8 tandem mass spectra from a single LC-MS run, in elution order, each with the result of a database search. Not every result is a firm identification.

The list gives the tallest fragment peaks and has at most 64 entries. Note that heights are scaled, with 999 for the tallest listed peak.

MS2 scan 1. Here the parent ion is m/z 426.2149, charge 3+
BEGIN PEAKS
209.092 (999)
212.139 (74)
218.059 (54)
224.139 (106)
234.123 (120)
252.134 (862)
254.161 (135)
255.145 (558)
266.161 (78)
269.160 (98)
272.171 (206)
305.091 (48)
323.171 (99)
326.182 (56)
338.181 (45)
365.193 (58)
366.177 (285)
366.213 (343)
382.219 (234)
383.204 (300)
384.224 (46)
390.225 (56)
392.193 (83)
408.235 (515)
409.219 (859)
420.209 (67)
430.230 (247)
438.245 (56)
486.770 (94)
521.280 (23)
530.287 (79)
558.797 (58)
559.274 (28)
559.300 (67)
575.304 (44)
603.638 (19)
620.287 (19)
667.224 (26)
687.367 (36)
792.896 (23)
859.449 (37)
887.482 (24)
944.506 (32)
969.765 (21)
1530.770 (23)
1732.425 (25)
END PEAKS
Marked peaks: y4 at 438.25, y5 +H at 575.30, y8 +GNI at 859.45, y8²⁺ at 430.23, y9²⁺ +L at 486.77, y10²⁺ +S at 530.29, y11²⁺ +G at 558.80, b2 +C(cam)G at 218.06, b3 +S at 305.09, y10-H2O²⁺ at 521.28, prec-H2O³⁺ at 420.21, y11²⁺ 13C at 559.30
Suggested sequence: C(cam)GSLGNIHHKPG
Assignment confidence: highly likely, 90%
Species: Homo sapiens; Observed mass: 1275.623 Da; Order taken from the database: G5-I7, H9-G12

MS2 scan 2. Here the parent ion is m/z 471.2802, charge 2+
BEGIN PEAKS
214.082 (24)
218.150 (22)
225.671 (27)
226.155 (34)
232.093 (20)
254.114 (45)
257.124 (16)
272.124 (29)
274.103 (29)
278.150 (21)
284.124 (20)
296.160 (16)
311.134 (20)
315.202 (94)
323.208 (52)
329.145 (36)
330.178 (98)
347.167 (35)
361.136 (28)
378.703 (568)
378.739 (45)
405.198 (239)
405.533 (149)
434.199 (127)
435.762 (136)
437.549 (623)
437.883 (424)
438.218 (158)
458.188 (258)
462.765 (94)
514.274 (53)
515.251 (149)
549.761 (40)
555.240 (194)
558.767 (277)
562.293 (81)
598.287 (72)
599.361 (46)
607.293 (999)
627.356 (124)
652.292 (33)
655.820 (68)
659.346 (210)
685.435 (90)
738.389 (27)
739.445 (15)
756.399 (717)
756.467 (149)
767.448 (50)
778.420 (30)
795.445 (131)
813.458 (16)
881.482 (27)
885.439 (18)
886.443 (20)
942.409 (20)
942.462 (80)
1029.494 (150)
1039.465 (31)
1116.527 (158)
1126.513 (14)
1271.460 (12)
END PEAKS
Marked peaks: y2 +AK at 218.15, y3 +P at 315.20, y6 +TRI at 685.44, y7 +A at 756.47, y7²⁺ at 378.74, y8²⁺ +N at 435.76, b3 +ANA at 257.12, b5 +TR at 514.27, b6 +I at 627.36, b8 +PA at 795.45, y7-NH3 at 739.45, b8-NH3 at 778.42, a6 at 599.36, a8 at 767.45, prec-NH3²⁺ at 462.77
Suggested sequence: ANATRIPAK
Assignment confidence: highly likely, 90%
Species: Homo sapiens; Observed mass: 940.546 Da; Order taken from the database: T4-R5

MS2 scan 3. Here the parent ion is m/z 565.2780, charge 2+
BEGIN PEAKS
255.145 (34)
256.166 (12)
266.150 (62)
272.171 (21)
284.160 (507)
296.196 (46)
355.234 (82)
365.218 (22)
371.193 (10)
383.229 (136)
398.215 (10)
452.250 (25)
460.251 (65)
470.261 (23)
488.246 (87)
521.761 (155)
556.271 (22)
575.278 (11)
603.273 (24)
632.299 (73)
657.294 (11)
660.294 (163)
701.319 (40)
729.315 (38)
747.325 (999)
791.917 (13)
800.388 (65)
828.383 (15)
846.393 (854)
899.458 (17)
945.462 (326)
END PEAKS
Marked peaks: y2 +PR at 272.17, y4 +T(fo)S at 488.25, y5 +D at 603.27, y6 +G at 660.29, y7 +S at 747.33, y8 +V at 846.39, y9 +V at 945.46, y10²⁺ +P at 521.76, b3 +SPV at 284.16, b4 +V at 383.23, b5 +S at 470.26, y2-NH3 at 255.15, y7-H2O at 729.32, y8-H2O at 828.38, b3-H2O at 266.15, b4-H2O at 365.22, b5-H2O at 452.25, a3 at 256.17, a4 at 355.23, prec-H2O²⁺ at 556.27, int PVV at 296.20
Suggested sequence: SPVVSGDT(fo)SPR
Assignment confidence: about even, 45%
Alternative assignments: SPVVSGDTS(fo)PR, about even, 40%
Too few site-determining ions to place the modification firmly.
Species: Homo sapiens; Observed mass: 1128.541 Da

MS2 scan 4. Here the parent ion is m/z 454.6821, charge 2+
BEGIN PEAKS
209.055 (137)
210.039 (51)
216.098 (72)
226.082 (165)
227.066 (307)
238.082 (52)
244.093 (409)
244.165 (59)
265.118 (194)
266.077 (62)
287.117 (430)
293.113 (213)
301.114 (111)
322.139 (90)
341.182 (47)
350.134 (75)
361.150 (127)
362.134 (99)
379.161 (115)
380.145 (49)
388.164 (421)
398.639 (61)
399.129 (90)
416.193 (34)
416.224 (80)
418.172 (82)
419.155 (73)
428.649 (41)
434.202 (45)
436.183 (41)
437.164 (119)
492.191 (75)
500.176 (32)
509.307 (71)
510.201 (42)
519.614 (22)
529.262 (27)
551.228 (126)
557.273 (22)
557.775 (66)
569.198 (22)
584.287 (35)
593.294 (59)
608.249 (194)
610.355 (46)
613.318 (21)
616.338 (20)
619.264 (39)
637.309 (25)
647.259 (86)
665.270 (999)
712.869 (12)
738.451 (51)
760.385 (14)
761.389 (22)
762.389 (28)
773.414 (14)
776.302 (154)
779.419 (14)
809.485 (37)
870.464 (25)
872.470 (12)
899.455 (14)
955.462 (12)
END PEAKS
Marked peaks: y2 +MH at 287.12, y3 +T at 388.16, y4 +Y at 551.23, y5 +G at 608.25, y6 +G at 665.27, b2 +DQ at 244.09, b3 +G at 301.11, y6-H2O at 647.26, y7-NH3 at 776.30, b2-H2O at 226.08, b2-NH3 at 227.07, a2 at 216.10, int YT at 265.12, int GYT at 322.14, int GGYT at 379.16
Suggested sequence: DQGGYTMH
Assignment confidence: almost certain, 99%
Species: Homo sapiens; Observed mass: 907.350 Da; Order taken from the database: D1-Q2, M7-H8

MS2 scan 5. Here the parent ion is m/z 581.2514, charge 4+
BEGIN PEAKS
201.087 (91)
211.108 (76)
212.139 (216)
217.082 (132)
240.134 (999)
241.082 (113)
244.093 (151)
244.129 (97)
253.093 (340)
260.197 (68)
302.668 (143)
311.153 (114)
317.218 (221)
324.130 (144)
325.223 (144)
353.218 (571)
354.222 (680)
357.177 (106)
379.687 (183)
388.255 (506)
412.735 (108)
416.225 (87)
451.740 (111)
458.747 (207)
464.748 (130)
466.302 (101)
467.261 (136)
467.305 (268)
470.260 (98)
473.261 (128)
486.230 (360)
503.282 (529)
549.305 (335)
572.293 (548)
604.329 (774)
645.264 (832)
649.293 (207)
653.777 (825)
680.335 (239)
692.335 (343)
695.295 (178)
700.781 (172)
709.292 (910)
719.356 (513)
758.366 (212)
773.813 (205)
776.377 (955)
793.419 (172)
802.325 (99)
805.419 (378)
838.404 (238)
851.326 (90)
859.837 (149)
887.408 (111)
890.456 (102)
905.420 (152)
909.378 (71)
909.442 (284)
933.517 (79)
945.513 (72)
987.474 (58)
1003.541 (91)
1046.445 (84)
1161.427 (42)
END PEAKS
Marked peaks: y2 +LK at 260.20, y3 +G at 317.22, y4 +A at 388.26, y5 +D at 503.28, y6 +T at 604.33, y6²⁺ at 302.67, y7 +D at 719.36, y8 +G at 776.38, y9 +E at 905.42, b2 +KD at 244.13, b5 +QGG at 486.23, b6 +Y at 649.29, b8 +T(fo)M at 909.38, b11²⁺ +HQD at 645.26, b12²⁺ +Q at 709.29, b13²⁺ +E at 773.81, b14²⁺ +G at 802.33, b15²⁺ +D at 859.84, y8-H2O at 758.37, y8-H2O²⁺ at 379.69, y9-H2O at 887.41, b12-NH3²⁺ at 700.78, b15-NH3²⁺ at 851.33, int DT at 217.08, int DQ at 244.09, int DAGL at 357.18
Suggested sequence: KDQGGYT(fo)MHQDQEGDTDAGLK
Assignment confidence: highly likely, 85%
Species: Homo sapiens; Observed mass: 2320.976 Da; Order taken from the database: K1-D2, Q3-G5, T7-M8, H9-D11, L20-K21

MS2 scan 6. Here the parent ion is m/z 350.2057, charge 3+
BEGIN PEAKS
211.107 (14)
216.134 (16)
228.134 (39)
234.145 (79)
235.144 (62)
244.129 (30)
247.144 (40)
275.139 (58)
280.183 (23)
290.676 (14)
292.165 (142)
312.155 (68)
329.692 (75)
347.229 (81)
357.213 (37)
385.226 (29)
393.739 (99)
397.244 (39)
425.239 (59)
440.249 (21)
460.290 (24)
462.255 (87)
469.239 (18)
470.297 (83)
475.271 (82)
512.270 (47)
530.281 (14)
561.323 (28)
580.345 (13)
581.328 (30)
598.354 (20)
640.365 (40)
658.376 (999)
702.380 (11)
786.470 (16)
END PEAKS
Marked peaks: y2 +SK at 234.15, y3 +L at 347.23, y4 +D at 462.26, y5 +V at 561.32, y6 +P at 658.38, y6²⁺ at 329.69, y7 +K at 786.47, y7²⁺ at 393.74, y8²⁺ +Y at 475.27, b6 at 702.38, y2-H2O at 216.13, y6-H2O at 640.37, y7-NH3²⁺ at 385.23, a2 at 235.14, int YK at 292.17, int PVD at 312.16, int PVDL at 425.24, int KPVD at 440.25, int PVDLS at 512.27
Suggested sequence: VYKPVDLSK
Assignment confidence: almost certain, 99%
Species: Homo sapiens; Observed mass: 1047.595 Da; Order taken from the database: S8-K9

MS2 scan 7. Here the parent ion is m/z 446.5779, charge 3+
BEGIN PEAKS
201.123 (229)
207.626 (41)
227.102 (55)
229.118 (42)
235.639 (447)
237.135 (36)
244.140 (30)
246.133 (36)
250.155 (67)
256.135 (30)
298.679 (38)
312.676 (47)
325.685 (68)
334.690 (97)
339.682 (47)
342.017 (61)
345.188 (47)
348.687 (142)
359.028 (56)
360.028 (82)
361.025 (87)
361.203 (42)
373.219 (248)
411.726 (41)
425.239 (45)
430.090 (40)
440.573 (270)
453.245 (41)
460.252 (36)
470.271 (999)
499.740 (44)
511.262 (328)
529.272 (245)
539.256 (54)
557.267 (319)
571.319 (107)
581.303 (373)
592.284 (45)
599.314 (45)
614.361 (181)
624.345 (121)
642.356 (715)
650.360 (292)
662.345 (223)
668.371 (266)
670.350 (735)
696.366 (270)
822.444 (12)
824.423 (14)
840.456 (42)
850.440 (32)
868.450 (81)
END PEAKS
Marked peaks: y3 +PTR at 373.22, y4 +P at 470.27, y4²⁺ at 235.64, y5 +T(fo) at 599.31, y6 +P at 696.37, y6²⁺ at 348.69, b2 +SR at 244.14, b3 +T at 345.19, b5 +PS at 529.27, b6 +L at 642.36, b8 +PT(fo) at 868.45, y4-NH3 at 453.25, y5-H2O at 581.30, y6-H2O²⁺ at 339.68, b5-H2O at 511.26, b5-H2O²⁺ at 256.14, b6-H2O at 624.35, b6-H2O²⁺ at 312.68, b7-H2O²⁺ at 361.20, b8-H2O at 850.44, a6 at 614.36, a8 at 840.46, prec-H2O³⁺ at 440.57, int SL at 201.12, int PT(fo) at 227.10
Suggested sequence: SRTPSLPT(fo)PPTR
Assignment confidence: about even, 60%
Alternative assignments: SRTPS(fo)LPTPPTR, less likely, 25%
Too few site-determining ions to place the modification firmly.
Species: Homo sapiens; Observed mass: 1336.712 Da

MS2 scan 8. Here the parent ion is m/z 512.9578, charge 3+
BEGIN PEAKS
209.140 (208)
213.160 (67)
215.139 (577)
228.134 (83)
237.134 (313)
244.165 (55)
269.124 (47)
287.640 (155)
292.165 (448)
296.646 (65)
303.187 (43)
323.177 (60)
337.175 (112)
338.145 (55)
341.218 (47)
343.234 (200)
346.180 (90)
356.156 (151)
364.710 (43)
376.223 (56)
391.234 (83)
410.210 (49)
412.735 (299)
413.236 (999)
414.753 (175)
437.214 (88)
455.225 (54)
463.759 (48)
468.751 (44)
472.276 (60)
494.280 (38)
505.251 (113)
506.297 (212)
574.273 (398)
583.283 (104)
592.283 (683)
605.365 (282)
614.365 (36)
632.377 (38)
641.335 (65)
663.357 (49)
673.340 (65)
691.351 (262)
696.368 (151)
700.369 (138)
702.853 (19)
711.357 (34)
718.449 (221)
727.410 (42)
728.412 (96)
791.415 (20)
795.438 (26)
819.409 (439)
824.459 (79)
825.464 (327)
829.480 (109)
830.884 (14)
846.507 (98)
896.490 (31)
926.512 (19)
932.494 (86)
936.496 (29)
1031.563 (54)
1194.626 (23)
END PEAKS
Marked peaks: y2 +PV at 215.14, y3 +K at 343.23, y4 +Y at 506.30, y5 +V at 605.37, y5²⁺ at 303.19, y6 +I at 718.45, y7 +Q at 846.51, b2 +HV at 237.13, b6 at 505.25, b7 +S at 592.28, b7²⁺ at 296.65, b8 +V at 691.35, b8²⁺ at 346.18, b9 +Q at 819.41, b9²⁺ at 410.21, b10 +I at 932.49, b11 +V at 1031.56, b12 +Y at 1194.63, y7-NH3 at 829.48, b7-H2O at 574.27, b7-H2O²⁺ at 287.64, b8-H2O at 673.34, b8-H2O²⁺ at 337.18, a2 at 209.14, a8 at 663.36, a9 at 791.42, int IV at 213.16, int VQ at 228.13, int PGGG at 269.12, int YK at 292.17, int VQI at 341.22, int PGGGS at 356.16, int IVY at 376.22, int VYK at 391.23, int PGGGSV at 455.23
Suggested sequence: HVPGGGSVQIVYKPV
Assignment confidence: almost certain, 99%
Species: Homo sapiens; Observed mass: 1535.852 Da; Order taken from the database: H1-V2, P3-G6, P14-V15

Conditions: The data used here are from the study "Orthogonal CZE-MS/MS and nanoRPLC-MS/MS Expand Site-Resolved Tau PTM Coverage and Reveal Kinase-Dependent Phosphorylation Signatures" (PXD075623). Taxonomy: Homo sapiens. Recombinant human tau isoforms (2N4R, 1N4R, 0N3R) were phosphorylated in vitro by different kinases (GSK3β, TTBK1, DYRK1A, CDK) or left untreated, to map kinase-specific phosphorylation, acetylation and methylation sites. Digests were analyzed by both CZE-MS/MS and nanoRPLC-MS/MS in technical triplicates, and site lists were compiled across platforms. Experimental condition: material: recombinant tau protein; treatment: GSK3β in vitro phosphorylation; tau isoform: 2N4R. Cleavage enzyme: trypsin. Recorded with HCD fragmentation (instrument: Orbitrap Exploris 480).